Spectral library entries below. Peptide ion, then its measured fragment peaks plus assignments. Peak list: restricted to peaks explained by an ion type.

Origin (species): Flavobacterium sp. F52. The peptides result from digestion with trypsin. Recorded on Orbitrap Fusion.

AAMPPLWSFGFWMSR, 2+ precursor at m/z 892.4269
371.175 27 b4
579.271 13 y4
581.307 28 b6
707.337 37 y11^2
755.865 999 y12^2
767.390 40 b7
783.353 28 y6
821.389 69 y13^2
821.886 78 y13^2 isotope
930.429 23 y7
1017.458 29 y8
1203.541 20 y9
1413.676 11 y11
Conf.: 99%